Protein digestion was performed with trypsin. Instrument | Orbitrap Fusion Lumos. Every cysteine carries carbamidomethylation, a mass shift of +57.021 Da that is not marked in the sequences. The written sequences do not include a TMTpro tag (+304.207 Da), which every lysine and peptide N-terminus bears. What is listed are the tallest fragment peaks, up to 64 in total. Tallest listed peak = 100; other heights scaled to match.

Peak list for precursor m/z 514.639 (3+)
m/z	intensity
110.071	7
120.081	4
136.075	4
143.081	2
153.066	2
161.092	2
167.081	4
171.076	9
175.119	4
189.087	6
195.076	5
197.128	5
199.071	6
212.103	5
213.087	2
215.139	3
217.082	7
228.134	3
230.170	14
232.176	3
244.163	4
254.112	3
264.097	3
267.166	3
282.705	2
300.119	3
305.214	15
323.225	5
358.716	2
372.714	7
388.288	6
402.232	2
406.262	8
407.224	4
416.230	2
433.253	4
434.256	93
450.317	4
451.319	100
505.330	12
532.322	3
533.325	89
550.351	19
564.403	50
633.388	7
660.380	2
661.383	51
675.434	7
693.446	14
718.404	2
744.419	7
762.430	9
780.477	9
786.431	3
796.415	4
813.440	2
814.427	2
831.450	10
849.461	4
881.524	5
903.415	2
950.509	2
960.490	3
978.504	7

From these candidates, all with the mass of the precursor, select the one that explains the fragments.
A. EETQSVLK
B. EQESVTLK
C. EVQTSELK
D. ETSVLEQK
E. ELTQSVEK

(C)

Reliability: almost certain
Marked peaks: 451.319 [y1+] | 434.256 [b1+] | 533.325 [b2+] | 661.383 [b3+] | 564.403 [y2+] | 305.214 [intact tag] | 693.446 [y3+] | 505.330 [a2+] | 831.450 [b5-H2O+] | 762.430 [b4+] | 780.477 [y4+] | 171.076 [int. TS-H2O] | 406.262 [a1+] | 744.419 [b4-H2O+] | 978.504 [b6+] | 675.434 [y3-H2O+] | 217.082 [int. SE] | 633.388 [a3+] | 189.087 [int. TS] | 199.071 [int. SE-H2O] | 881.524 [y5+] | 849.461 [b5+] | 960.490 [b6-H2O+] | 228.134 [int. VQ] | 950.509 [a6+] | 161.092 [int. TS-CO] | 282.705 [y2++]